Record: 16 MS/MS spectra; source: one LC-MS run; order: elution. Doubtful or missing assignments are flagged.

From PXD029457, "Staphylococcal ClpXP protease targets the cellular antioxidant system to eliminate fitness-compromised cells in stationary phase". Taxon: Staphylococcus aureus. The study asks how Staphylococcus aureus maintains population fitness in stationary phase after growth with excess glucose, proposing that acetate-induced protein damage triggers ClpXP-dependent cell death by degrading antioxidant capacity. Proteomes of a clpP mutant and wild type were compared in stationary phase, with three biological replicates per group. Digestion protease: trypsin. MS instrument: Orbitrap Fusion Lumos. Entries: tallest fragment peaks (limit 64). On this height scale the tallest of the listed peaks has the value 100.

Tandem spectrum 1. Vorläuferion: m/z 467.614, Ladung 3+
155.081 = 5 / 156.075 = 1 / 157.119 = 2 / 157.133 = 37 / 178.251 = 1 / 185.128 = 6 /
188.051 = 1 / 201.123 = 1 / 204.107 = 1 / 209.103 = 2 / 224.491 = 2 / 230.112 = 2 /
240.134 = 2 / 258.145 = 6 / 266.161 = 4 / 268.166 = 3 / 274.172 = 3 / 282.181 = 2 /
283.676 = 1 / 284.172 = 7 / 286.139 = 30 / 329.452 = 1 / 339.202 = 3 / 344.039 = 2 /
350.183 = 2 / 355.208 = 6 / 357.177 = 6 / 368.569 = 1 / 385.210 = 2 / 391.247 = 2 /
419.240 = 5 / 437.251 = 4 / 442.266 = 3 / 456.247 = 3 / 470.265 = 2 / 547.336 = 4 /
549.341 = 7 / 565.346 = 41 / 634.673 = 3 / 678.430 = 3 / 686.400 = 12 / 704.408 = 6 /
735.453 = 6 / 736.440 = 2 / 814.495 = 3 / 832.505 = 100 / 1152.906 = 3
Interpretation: AIGDIVPGLPLAHK
Match probability: 99%
Fragment matches:
155.08: internal PG
157.13: a2
185.13: b2
209.10: internal AH
266.16: y2-H2O
268.17: internal PGL
282.18: internal PLA
284.17: y2
286.14: internal IGD
355.21: y3
357.18: b4
385.21: internal GDIV
419.24: internal PLAH
442.27: a5
470.27: b5
549.34: internal PGLPLA
565.35: y5
678.43: y6
735.45: y7
832.51: y8

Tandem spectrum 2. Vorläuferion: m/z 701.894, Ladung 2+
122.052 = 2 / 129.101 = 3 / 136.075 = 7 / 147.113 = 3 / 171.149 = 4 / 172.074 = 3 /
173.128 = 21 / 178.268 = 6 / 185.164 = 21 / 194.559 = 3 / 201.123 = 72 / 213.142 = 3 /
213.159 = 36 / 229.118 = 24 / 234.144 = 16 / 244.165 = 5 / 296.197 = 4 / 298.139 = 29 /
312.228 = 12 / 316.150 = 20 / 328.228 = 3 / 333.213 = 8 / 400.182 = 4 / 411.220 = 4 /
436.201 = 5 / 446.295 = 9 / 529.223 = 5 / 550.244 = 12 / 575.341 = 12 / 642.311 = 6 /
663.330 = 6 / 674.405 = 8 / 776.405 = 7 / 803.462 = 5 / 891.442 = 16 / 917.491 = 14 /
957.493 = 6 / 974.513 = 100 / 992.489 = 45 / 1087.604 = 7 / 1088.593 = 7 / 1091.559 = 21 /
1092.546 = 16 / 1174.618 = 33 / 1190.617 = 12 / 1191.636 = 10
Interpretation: VLVVTDIINSDSK
Match probability: 99%
Fragment matches:
129.10: y1-H2O
147.11: y1
185.16: a2
213.16: b2
234.14: y2
298.14: internal VTD-H2O
312.23: b3
316.15: internal VTD
436.20: y4
550.24: y5
663.33: y6
776.41: y7
891.44: y8
992.49: y9
1091.56: y10
1190.62: y11

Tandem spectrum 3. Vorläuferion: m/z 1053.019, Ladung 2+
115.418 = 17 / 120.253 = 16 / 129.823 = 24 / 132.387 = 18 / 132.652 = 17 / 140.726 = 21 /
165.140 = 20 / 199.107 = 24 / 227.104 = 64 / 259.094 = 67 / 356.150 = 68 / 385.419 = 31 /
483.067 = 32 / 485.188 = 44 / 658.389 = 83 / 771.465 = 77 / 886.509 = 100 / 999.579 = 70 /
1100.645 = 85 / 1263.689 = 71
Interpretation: EEVPEEEYTIDIGK[+42.0106]ANVK
Match probability: 35%
Close rivals: other 65%
Fragment matches:
199.11: internal PE-CO
227.10: internal PE
259.09: b2
485.19: internal PEEE
658.39: y6
771.47: y7
886.51: y8
999.58: y9
1100.65: y10
1263.69: y11

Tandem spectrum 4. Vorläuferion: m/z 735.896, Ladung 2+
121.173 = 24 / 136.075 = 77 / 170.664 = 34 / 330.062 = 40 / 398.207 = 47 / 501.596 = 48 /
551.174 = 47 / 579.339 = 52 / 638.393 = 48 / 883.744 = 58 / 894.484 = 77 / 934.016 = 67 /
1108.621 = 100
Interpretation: GAAYTLQEILTYK
Match probability: 60%
Close rivals: other 40%
Fragment matches:
136.08: imm(Y)
894.48: y7
1108.62: y9

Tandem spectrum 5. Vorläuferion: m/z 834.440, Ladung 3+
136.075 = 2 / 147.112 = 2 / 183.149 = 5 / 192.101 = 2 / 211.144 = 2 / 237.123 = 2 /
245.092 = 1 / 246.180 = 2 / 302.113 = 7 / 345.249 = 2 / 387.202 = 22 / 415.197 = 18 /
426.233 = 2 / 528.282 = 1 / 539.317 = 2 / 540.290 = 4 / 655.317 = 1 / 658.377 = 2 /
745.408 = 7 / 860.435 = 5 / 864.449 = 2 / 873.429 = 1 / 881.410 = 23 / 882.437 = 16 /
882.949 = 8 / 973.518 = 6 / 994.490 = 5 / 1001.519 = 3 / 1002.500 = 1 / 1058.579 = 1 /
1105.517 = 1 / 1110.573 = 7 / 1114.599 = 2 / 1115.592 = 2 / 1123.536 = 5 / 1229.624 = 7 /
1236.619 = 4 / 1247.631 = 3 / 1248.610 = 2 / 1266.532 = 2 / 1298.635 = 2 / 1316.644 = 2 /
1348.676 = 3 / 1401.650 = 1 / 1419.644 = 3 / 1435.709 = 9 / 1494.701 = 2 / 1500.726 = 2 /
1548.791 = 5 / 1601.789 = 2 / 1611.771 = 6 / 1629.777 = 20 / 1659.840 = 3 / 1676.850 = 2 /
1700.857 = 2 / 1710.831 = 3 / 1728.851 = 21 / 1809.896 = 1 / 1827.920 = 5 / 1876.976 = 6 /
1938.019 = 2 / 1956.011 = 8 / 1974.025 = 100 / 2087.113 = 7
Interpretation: FN[-17.0265]GIIPISQLSTHHIDSPSEVVK
Match probability: 70%
Close rivals: other 30%
Fragment matches:
147.11: y1
183.15: internal IP-CO
211.14: internal IP
245.09: b2
246.18: y2
302.11: b3
345.25: y3
387.20: a4
415.20: b4
426.23: internal PISQ
528.28: b5
539.32: internal PISQL
658.38: y6
745.41: y7
860.44: y8
882.44: y16++
973.52: y9
1110.57: y10
1229.62: y11-H2O
1247.63: y11
1348.68: y12
1435.71: y13
1548.79: y14
1659.84: y15-NH3
1676.85: y15
1876.98: y17
1956.01: y18-H2O
1974.03: y18
2087.11: y19

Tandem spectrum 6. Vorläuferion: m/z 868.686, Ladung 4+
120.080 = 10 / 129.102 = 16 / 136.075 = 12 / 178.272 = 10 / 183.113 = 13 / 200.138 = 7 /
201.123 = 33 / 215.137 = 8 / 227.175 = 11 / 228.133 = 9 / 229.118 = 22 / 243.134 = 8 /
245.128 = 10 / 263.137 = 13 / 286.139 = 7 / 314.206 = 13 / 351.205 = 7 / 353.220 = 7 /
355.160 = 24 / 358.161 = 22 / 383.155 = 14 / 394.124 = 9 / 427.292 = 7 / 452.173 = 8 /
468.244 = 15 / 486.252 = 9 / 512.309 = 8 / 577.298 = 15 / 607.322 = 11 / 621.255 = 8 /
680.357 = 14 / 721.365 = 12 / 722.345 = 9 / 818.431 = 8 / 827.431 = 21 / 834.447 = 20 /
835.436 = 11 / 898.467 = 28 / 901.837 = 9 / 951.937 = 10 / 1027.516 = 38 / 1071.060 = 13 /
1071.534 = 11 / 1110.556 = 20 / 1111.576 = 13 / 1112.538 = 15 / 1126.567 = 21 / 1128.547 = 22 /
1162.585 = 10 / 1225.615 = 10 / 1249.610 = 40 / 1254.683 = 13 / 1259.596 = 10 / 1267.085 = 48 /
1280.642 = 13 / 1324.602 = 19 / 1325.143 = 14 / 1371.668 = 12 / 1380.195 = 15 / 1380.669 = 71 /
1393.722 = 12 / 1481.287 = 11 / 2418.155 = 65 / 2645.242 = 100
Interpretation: IN[+0.9840]NGISLLIDYDVNNKEDADKVEAFYEQIK
Match probability: 50%
Close rivals: INN[+0.9840]GISLLIDYDVNNKEDADKVEAFYEQIK 25%; other 25%
Fragment matches, taking the likeliest candidate:
120.08: imm(F)
129.10: y1-H2O
136.08: imm(Y)
201.12: a2
227.18: internal LL
229.12: b2
314.21: internal ISL
383.16: b4-NH3
394.12: internal DYD
427.29: internal ISLL
680.36: y5
827.43: y6
898.47: y7
1027.52: y8
1071.53: b28+++
1126.57: y9
1254.68: y10
1267.09: y21++
1371.67: y23-NH3++
1380.20: y23++
2418.16: y20
2645.24: b24

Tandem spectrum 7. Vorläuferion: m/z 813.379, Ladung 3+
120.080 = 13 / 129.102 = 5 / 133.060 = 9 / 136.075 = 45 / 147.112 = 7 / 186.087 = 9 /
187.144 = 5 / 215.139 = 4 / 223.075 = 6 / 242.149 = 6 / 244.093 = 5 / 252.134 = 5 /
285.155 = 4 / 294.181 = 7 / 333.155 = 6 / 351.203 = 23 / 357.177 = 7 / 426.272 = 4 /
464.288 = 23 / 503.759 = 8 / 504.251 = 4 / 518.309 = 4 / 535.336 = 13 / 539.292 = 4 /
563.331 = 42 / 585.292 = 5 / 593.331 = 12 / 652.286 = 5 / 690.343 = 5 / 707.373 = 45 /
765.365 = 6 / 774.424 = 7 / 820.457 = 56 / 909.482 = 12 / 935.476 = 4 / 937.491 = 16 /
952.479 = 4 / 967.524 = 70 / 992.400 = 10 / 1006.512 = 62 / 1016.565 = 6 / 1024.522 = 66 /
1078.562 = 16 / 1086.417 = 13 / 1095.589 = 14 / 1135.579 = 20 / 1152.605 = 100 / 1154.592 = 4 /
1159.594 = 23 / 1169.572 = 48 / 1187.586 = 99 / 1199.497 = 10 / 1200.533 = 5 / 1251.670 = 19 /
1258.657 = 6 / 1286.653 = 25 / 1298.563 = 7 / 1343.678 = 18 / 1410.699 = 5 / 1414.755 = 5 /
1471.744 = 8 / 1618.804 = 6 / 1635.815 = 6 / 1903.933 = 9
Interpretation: VHDDFNENDLVLGEYAATVIGM[+15.9949]
Match probability: 60%
Close rivals: other 40%
Fragment matches:
120.08: imm(F)
136.08: imm(Y)
223.08: y2
1086.42: b9
1199.50: b10
1298.56: b11

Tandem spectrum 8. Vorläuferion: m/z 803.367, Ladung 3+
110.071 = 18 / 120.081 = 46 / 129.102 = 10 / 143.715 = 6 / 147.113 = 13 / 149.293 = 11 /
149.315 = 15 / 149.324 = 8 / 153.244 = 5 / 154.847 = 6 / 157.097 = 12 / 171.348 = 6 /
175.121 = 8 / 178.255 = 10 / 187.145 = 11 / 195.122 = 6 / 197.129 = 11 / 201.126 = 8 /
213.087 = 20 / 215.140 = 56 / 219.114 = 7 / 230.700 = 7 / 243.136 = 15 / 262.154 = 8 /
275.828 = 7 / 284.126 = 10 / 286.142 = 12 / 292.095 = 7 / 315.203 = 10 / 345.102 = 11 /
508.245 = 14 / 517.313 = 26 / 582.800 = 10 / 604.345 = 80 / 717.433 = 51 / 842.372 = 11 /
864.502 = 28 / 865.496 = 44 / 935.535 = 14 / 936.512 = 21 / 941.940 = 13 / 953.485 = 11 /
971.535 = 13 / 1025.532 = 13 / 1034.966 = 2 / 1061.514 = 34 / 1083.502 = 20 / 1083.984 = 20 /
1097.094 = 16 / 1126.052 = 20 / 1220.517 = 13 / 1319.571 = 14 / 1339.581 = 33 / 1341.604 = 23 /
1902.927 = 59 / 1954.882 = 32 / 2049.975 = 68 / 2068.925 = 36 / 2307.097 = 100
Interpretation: EIPDASISFEVFADDLETMEK with a sodium ion in place of a proton (+21.982 Da); the site is not settled
Match probability: 40%
Close rivals: other 60%
Fragment matches:
120.08: imm(F)
129.10: y1-H2O
147.11: y1
215.14: a2
243.14: b2
508.25: y4
941.94: y16++
1034.97: y18++
1083.50: y19++
1220.52: y10
1319.57: y11
2068.93: y18

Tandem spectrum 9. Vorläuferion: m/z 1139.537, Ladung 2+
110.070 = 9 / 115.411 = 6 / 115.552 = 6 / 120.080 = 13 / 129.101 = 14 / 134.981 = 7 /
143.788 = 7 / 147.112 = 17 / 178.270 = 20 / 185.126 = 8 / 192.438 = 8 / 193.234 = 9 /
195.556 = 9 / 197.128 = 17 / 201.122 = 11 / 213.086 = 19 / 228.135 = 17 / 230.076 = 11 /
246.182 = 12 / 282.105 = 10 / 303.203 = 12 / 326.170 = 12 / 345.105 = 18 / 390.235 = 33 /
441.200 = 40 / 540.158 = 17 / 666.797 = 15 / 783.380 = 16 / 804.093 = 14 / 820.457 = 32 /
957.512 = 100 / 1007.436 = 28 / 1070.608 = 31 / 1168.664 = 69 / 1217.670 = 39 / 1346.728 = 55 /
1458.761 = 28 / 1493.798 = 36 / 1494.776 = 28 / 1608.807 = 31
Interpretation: DDNPDLDFEFIHW[+31.9898]LVSGVK
Match probability: 85%
Close rivals: other 15%
Fragment matches:
110.07: imm(H)
120.08: imm(F)
129.10: y1-H2O
147.11: y1
213.09: internal PD
230.08: internal DN
246.18: y2
303.20: y3
326.17: internal PDL
345.11: b3
390.24: y4
441.20: internal PDLD
540.16: b5-NH3
820.46: y7
957.51: y8
1070.61: y9
1217.67: y10
1608.81: y13

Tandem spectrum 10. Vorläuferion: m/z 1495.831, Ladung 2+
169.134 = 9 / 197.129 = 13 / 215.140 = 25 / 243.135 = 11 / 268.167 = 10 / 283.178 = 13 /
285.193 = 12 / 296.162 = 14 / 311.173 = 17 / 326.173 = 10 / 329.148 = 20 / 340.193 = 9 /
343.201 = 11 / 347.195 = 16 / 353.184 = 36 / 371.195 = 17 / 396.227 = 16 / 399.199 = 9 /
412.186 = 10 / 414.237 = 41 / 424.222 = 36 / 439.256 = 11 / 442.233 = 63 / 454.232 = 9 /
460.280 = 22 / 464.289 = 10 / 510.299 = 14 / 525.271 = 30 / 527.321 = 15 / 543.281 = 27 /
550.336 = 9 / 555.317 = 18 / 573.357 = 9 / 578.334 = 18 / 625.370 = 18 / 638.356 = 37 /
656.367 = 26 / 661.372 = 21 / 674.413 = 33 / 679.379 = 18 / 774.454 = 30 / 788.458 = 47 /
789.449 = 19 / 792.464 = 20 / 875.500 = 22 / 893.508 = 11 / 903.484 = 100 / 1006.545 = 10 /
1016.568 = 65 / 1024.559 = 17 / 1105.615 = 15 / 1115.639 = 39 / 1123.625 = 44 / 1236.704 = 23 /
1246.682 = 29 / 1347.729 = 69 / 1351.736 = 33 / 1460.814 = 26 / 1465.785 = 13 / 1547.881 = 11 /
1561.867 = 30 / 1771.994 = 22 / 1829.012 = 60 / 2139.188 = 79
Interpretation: EIAGAITPVPGGVGPLTITMVLN[+0.9840]NTLLAEK
Match probability: 80%
Close rivals: EIAGAITPVPGGVGPLTITMVLNN[+0.9840]TLLAEK 20%
Fragment matches, taking the likeliest candidate:
169.13: internal PV-CO
197.13: internal PV
215.14: a2
243.14: b2
268.17: internal GPL
296.16: b3-H2O
311.17: internal VPGG
343.20: a4
347.20: y3
353.18: b4-H2O
371.20: b4
414.24: a5
424.22: b5-H2O
442.23: b5
460.28: y4
527.32: a6
555.32: b6
638.36: b7-H2O
656.37: b7
674.41: y6
788.46: y7
903.48: y8
1016.57: y9
1115.64: y10
1246.68: y11
1347.73: y12
1460.81: y13
1561.87: y14
1771.99: y16
1829.01: y17
2139.19: y21

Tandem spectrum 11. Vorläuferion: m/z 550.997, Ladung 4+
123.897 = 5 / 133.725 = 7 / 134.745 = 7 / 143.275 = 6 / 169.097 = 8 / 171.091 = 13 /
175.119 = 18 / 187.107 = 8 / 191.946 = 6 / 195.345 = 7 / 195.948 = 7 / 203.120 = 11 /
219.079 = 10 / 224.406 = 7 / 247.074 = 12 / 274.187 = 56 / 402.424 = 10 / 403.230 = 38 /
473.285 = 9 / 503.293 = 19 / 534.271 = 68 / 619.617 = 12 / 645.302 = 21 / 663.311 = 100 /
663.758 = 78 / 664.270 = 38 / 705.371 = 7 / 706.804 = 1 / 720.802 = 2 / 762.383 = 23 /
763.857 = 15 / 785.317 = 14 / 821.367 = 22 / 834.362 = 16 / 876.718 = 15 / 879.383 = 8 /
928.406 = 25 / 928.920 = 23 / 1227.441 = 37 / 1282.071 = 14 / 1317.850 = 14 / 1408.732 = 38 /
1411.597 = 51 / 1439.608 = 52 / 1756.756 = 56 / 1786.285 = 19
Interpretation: VDMVDDEELLELVEMEVR + a calcium ion in place of two protons (+37.947 Da) (site open)
Match probability: 90%
Fragment matches:
175.12: y1
187.11: a2
219.08: internal DM-CO
247.07: internal DM
274.19: y2
403.23: y3
534.27: y4
645.30: y5-H2O
663.31: y5
762.38: y6
763.86: y12++
821.37: y13++
928.41: y15++
1411.60: a12
1439.61: b12
1756.76: y14

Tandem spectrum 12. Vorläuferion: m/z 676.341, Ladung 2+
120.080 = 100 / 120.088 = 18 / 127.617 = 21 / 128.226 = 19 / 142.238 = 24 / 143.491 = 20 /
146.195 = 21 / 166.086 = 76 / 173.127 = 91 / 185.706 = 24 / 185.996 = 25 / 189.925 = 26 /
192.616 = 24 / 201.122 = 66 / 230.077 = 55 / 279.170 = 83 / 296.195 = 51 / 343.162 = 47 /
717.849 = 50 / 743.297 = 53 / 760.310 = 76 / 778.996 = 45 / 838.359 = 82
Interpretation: NDLSNDTILSLF
Match probability: 90%
Fragment matches:
120.08: imm(F)
166.09: y1
173.13: internal LS-CO
201.12: internal LS
230.08: b2
279.17: y2
343.16: b3
760.31: b7

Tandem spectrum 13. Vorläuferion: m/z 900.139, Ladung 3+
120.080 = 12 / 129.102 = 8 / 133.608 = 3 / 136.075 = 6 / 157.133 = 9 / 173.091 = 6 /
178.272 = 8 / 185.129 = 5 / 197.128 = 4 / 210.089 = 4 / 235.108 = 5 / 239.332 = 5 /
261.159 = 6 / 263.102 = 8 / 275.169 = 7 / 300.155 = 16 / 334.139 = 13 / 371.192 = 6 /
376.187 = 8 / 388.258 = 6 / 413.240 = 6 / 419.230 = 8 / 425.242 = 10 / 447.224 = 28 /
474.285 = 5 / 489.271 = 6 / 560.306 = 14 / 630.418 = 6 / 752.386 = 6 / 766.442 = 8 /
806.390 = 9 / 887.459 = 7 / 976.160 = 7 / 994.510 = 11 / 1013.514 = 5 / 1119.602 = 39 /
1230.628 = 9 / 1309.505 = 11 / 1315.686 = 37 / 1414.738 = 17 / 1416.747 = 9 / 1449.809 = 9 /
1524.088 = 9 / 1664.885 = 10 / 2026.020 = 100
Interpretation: IADFLIPTYSYVSVIELSNYLAGK with a sodium ion in place of a proton (+21.982 Da); the site is not settled
Match probability: 40%
Close rivals: other 60%
Fragment matches:
120.08: imm(F)
129.10: y1-H2O
136.08: imm(Y)
157.13: a2
185.13: b2
235.11: internal DF-CO
261.16: internal FL
263.10: internal DF
275.17: y3
300.16: b3
334.14: internal ADF
376.19: internal DFL
388.26: y4
419.23: a4
447.22: b4
489.27: internal DFLI
560.31: b5
752.39: y7
1013.51: y18++
1315.69: y12
1414.74: y13
1664.89: b15-H2O
2026.02: y18

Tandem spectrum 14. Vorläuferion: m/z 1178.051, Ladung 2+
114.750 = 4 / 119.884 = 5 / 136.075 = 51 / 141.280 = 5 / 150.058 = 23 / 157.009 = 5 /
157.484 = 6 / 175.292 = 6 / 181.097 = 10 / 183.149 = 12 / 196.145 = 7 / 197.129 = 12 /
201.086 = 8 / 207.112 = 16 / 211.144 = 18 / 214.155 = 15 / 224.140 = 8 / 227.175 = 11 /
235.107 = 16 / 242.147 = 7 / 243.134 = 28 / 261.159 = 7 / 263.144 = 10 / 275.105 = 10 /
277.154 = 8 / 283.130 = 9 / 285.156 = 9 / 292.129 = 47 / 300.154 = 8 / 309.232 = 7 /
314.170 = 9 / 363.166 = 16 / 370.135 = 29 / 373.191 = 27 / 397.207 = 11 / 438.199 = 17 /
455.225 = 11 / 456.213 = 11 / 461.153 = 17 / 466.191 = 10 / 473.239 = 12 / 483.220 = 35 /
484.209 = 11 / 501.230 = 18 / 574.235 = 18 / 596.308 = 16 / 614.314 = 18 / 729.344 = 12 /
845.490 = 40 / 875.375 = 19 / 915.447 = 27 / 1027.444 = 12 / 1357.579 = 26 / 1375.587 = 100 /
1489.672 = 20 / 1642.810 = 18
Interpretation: ESNGLIDSVTDDEILEAYQLM
Match probability: 90%
Fragment matches:
136.08: imm(Y)
150.06: y1
263.14: y2
285.16: internal NGL
314.17: internal LEA
363.17: internal AYQ
370.14: b4-H2O
373.19: y3-H2O
461.15: internal TDDE
473.24: a5
483.22: b5-H2O
484.21: b5-NH3
501.23: b5
596.31: b6-H2O
614.31: b6
729.34: b7
915.45: b9
1357.58: b13-H2O
1375.59: b13

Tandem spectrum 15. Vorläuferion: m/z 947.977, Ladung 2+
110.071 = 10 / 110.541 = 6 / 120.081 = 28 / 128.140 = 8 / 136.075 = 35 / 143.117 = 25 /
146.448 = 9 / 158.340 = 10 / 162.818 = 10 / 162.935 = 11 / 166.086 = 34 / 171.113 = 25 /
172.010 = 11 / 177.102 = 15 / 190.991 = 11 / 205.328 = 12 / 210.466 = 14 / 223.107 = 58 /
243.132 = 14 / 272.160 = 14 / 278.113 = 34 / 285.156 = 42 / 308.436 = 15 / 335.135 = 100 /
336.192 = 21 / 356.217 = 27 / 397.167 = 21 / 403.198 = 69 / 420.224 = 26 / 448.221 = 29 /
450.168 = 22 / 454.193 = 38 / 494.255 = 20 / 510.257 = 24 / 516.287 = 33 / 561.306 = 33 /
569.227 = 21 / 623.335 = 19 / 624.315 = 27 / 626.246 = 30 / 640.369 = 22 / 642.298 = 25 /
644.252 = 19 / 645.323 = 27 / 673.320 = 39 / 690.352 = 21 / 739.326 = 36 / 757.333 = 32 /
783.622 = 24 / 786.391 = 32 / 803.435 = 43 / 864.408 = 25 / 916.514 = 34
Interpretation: YNGLLELLDGPSETGIGF
Match probability: 99%
Fragment matches:
120.08: imm(F)
136.08: imm(Y)
143.12: internal GL-CO
166.09: y1
171.11: internal GL
223.11: y2
243.13: internal LE
272.16: internal TGI
278.11: b2
285.16: internal NGL
335.14: b3
336.19: y3
356.22: internal LLE
420.22: a4
448.22: b4
494.26: y5
561.31: b5
673.32: b6-NH3
690.35: b6
786.39: b7-NH3
803.44: b7
864.41: y9
916.51: b8

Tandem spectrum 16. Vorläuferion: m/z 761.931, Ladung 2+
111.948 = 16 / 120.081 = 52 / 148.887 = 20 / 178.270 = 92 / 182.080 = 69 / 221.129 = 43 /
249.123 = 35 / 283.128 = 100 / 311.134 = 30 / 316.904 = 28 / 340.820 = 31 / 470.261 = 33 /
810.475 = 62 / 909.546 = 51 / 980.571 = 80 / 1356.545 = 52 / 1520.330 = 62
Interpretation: LAGAEVLGVVAIFTY
Match probability: 90%
Fragment matches:
120.08: imm(F)
182.08: y1
221.13: internal FT-CO
249.12: internal FT
283.13: y2
810.48: b9
909.55: b10
980.57: b11